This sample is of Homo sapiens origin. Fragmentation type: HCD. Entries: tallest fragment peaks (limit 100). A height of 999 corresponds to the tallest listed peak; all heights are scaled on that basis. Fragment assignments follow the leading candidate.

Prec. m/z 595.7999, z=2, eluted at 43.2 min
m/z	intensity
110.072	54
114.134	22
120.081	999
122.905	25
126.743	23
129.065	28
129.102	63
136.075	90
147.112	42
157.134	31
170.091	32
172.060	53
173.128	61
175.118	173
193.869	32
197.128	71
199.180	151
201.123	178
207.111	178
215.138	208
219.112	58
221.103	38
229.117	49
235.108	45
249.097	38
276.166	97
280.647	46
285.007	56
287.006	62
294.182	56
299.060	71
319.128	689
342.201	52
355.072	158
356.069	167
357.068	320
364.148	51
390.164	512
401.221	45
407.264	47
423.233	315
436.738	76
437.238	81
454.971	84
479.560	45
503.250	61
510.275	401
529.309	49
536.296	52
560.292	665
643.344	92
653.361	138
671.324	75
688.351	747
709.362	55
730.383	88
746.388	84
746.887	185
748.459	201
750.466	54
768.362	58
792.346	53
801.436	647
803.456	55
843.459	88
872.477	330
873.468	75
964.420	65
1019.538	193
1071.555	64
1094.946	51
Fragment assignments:
ion	m/z
y1 +R	175.118
y2 +T	276.166
y3 +F	423.233
y4 +H	560.292
y4^2+	280.647
y5 +Q	688.351
y6 +L	801.436
y6^2+	401.221
y7 +A	872.477
y7^2+	436.738
y8 +F	1019.538
y8^2+	510.275
b1 +[+42.0106]-E	172.060
b2 +F	319.128
b3 +A	390.164
b4 +L	503.250
b6 +QH	768.362
y5-17	671.324
int FA	219.112
H immonium	110.072
F immonium	120.081
y7^2+ M+1	437.238
Ranked matches:
  [+42.0106]-EFALQHFTR: 99%
PTMs: acetylation on the N-terminus | Calculated monoisotopic mass: 1189.5880 Da | Matched intensity: 61% | Cleavages seen: 8 of 8 | Protein match: cAMP-dependent protein kinase type II-beta regulatory subunit (PRKAR2B, P31323) | Precursor neutral mass: 1189.585 Da